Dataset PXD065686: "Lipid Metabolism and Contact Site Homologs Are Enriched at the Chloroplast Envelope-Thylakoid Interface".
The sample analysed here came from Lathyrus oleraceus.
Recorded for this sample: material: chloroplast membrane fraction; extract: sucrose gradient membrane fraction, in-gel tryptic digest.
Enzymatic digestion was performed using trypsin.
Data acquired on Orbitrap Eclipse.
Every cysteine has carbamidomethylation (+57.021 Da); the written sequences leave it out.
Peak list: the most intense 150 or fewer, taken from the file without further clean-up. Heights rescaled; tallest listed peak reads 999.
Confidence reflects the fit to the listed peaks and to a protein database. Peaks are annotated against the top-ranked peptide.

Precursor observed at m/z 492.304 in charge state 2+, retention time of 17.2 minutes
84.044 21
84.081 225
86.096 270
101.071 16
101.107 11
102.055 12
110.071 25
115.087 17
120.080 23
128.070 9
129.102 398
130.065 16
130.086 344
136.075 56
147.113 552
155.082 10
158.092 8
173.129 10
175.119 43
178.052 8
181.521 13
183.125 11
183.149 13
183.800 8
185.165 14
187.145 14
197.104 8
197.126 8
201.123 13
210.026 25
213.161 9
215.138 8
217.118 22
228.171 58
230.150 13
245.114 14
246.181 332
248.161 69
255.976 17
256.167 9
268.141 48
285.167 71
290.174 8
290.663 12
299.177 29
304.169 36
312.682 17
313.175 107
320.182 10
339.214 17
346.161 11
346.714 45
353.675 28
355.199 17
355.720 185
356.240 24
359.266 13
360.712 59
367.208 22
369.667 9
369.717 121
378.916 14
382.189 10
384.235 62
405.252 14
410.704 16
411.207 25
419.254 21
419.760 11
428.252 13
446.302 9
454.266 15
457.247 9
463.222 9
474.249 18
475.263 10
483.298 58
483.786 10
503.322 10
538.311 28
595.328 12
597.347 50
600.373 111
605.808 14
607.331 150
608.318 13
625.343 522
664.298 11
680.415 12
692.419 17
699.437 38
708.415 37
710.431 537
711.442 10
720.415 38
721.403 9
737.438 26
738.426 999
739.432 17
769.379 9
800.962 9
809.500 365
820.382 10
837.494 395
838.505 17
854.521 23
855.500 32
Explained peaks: 147.113 y1+; 246.181 y2+; 359.266 y3+; 446.302 y4+; 503.322 y5+; 600.373 y6+; 699.437 y7+; 285.167 b3+; 384.235 b4+; 538.311 b6+; 625.343 b7+; 313.175 b7++; 738.426 b8+; 369.717 b8++; 837.494 b9+; 419.254 b9++; 129.102 y1-H2O+; 130.086 y1-NH3+; 228.171 y2-H2O+; 419.760 y8-NH3++; 268.141 b3-NH3+; 367.208 b4-NH3+; 607.331 b7-H2O+; 608.318 b7-NH3+; 304.169 b7-H2O++; 720.415 b8-H2O+; 721.403 b8-NH3+; 360.712 b8-H2O++; 101.071 a2+; 356.240 a4+; 597.347 a7+; 710.431 a8+; 809.500 a9+; 483.298 parent-H2O++; 483.786 parent-NH3++; 155.082 internal PG; 173.129 internal SI-CO; 185.165 internal IV-CO; 197.126 internal VP; 201.123 internal SI; 213.161 internal IV; 355.199 internal PGSI; 454.266 internal PGSIV; 84.081 immonium K-NH3; 86.096 immonium L/I; 101.107 immonium K; 739.432 b8+ iso1; 838.505 b9+ iso1
Peptide matches:
- AGRVPGSIVK, very strong
Molecular formula: C43H78N14O12
Calculated mass: 982.5924 Da
Matched intensity: 84%
Bond coverage: 7 of 9
Measured neutral mass: 982.593 Da
Order not shown by the fragments: A1-R3